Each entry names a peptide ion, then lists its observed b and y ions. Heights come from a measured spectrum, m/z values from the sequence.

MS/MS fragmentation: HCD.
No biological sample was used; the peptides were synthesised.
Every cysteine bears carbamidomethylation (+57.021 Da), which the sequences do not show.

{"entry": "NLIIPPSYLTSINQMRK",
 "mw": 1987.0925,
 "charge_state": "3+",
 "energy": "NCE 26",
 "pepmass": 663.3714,
 "moz": [147.1128, 228.1343, 341.2183, 454.3024, 719.3796, 767.9059, 824.4480, 876.4720, 880.9900, 977.5197, 1090.6038, 1437.7518],
 "y": [147, 1523, 1979, 315, 478, 10000, 3420, 71, 1310, 86, 64, 227],
 "ion": ["y1", "b2", "b3", "b4", "y12(2+)", "y13(2+)", "y14(2+)", "y7", "y15(2+)", "y8", "y9", "y12"]}

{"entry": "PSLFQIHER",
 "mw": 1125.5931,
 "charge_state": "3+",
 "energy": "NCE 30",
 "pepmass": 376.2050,
 "moz": [175.1190, 185.0921, 221.1139, 277.6559, 298.1761, 304.1616, 341.6852, 415.2194, 441.2205, 445.2445, 471.7614, 515.2775, 554.3045, 573.3031, 682.3631, 829.4315, 942.5156],
 "y": [4382, 1450, 1711, 429, 1466, 3154, 372, 3879, 10000, 1046, 899, 925, 9136, 423, 8086, 9102, 138],
 "ion": ["y1", "b2", "y3(2+)", "y4(2+)", "b3", "y2", "y5(2+)", "y6(2+)", "y3", "b4", "y7(2+)", "y8(2+)", "y4", "b5", "y5", "y6", "y7"]}

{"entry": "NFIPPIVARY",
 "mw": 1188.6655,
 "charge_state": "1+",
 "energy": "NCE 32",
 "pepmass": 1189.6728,
 "moz": [262.1186, 375.2027, 781.4607, 815.4774, 928.5615, 1008.5989],
 "y": [2361, 2881, 1838, 10000, 2233, 3359],
 "ion": ["b2", "b3", "b7", "y7", "y8", "b9"]}

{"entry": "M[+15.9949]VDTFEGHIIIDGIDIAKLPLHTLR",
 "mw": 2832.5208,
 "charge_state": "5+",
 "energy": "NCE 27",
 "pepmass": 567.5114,
 "moz": [175.1190, 247.1111, 263.6584, 288.2030, 350.2257, 362.1380, 368.7269, 387.9204, 389.2507, 425.2689, 426.2627, 463.1857, 463.9574, 467.1922, 482.9646, 489.3164, 521.3069, 523.7342, 524.8349, 526.3096, 559.0016, 580.2762, 581.3770, 596.6962, 634.3909, 636.8183, 638.8904, 639.3937, 662.3398, 680.0772, 694.3317, 695.4324, 699.0844, 722.8425, 723.9432, 732.3854, 736.4464, 742.0986, 781.4567, 791.1214, 824.8040, 836.8980, 837.9987, 849.5305, 863.1462, 894.5407, 933.3771, 1048.6626, 1159.5452],
 "y": [298, 2878, 1660, 247, 580, 854, 961, 1781, 2347, 883, 3176, 518, 550, 1372, 1500, 1929, 1073, 1300, 6885, 1146, 1650, 882, 3074, 1791, 562, 208, 10000, 6895, 393, 252, 646, 299, 892, 1348, 1102, 156, 4011, 915, 3665, 2742, 505, 591, 1667, 1125, 509, 477, 261, 198, 330],
 "ion": ["y1", "b2", "y4(2+)", "y2", "y9(3+)", "b3", "y6(2+)", "y10(3+)", "y3", "y7(2+)", "y11(3+)", "b4", "y12(3+)", "b8(2+)", "y13(3+)", "y8(2+)", "y14(3+)", "b9(2+)", "y9(2+)", "y4", "y15(3+)", "b10(2+)", "y10(2+)", "y16(3+)", "y17(3+)", "b11(2+)", "y11(2+)", "y5", "b18(3+)", "y18(3+)", "b12(2+)", "y12(2+)", "y19(3+)", "b13(2+)", "y13(2+)", "b20(3+)", "y6", "y20(3+)", "y14(2+)", "y21(3+)", "y22(3+)", "b15(2+)", "y15(2+)", "y7", "y23(3+)", "y16(2+)", "b8", "y9", "b10"]}

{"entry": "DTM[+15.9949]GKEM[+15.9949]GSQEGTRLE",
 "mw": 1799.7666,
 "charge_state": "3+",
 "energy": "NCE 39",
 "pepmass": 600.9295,
 "moz": [148.0604, 217.0819, 261.1445, 339.6418, 364.1173, 417.2456, 421.1388, 518.2933, 549.2337, 575.3148, 678.2763, 704.3574, 719.3356, 792.8533, 832.4159, 919.4479, 976.4694, 1123.5048, 1252.5474],
 "y": [1975, 2249, 630, 123, 489, 988, 302, 1228, 185, 10000, 357, 6812, 653, 177, 2303, 646, 1406, 236, 250],
 "ion": ["y1", "b2", "y2", "b6(2+)", "b3", "y3", "b4", "y4", "b5", "y5", "b6", "y6", "y13(2+)", "y14(2+)", "y7", "y8", "y9", "y10", "y11"]}

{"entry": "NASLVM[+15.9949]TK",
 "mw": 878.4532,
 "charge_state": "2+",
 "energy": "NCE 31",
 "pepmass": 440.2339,
 "moz": [147.1128, 186.0873, 248.1605, 304.1778, 395.1959, 494.2643, 607.3484, 694.3804, 765.4175],
 "y": [3242, 7222, 2549, 429, 6768, 8223, 4902, 10000, 1840],
 "ion": ["y1", "b2", "y2", "y5(2+)", "y3", "y4", "y5", "y6", "y7"]}

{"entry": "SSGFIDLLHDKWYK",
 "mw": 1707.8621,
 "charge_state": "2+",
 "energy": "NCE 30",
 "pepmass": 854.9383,
 "moz": [147.1128, 232.0928, 310.1761, 379.1612, 492.2453, 496.2554, 607.2722, 609.3193, 624.3504, 665.8613, 700.3539, 720.3563, 739.3774, 739.3956, 767.9062, 781.8856, 811.4223, 833.4404, 876.4363, 989.5203, 1085.5262, 1102.6044, 1213.6212, 1217.6313, 1330.7155, 1562.7638],
 "y": [5664, 3833, 7607, 8135, 2188, 4343, 4502, 1448, 3975, 2546, 1733, 2700, 6582, 6582, 5410, 3315, 1870, 1840, 8848, 6943, 3745, 5366, 2247, 10000, 6113, 2415],
 "ion": ["y1", "b3", "y2", "b4", "b5", "y3", "b6", "y9(2+)", "y4", "y10(2+)", "b12(2+)", "b7", "y5", "y11(2+)", "y12(2+)", "b13(2+)", "y13(2+)", "b8", "y6", "y7", "b10", "y8", "b11", "y9", "y10", "b13"]}

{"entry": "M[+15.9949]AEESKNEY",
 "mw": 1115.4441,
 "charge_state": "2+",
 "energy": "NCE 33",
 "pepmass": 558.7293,
 "moz": [182.0812, 219.0798, 348.1224, 468.1924, 640.2937, 769.3363, 898.3788, 969.4160],
 "y": [7378, 10000, 5640, 1703, 4163, 2788, 3501, 1536],
 "ion": ["y1", "b2", "b3", "b8(2+)", "y5", "y6", "y7", "y8"]}

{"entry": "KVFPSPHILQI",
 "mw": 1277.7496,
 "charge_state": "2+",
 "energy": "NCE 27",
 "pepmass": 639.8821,
 "moz": [132.1019, 228.1707, 260.1605, 373.2445, 375.2391, 397.2214, 452.7662, 453.7634, 486.3286, 510.3055, 526.3004, 559.3239, 574.3348, 623.3875, 720.4403, 793.4355, 807.4723, 904.5251, 906.5196, 1019.6036, 1051.5935, 1147.6622, 1150.6619],
 "y": [240, 1490, 2886, 1486, 3010, 2189, 353, 3020, 240, 3208, 856, 866, 10000, 262, 1871, 1731, 431, 7217, 3997, 6323, 6758, 303, 2025],
 "ion": ["y1", "b2", "y2", "y3", "b3", "b7(2+)", "y8(2+)", "b8(2+)", "y4", "b9(2+)", "y9(2+)", "b5", "b10(2+)", "y5", "y6", "b7", "y7", "y8", "b8", "b9", "y9", "b10", "y10"]}

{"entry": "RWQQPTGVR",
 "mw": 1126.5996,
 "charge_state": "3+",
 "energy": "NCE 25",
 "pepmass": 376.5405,
 "moz": [175.1190, 236.1268, 265.1583, 274.1874, 300.1561, 331.2088, 343.1877, 399.2063, 432.2565, 471.2463, 529.3093, 599.3049, 657.3679],
 "y": [2522, 1025, 2052, 501, 190, 2971, 3379, 10000, 2986, 5742, 8008, 2520, 214],
 "ion": ["y1", "b3(2+)", "y5(2+)", "y2", "b4(2+)", "y3", "b2", "b6(2+)", "y4", "b3", "y5", "b4", "y6"]}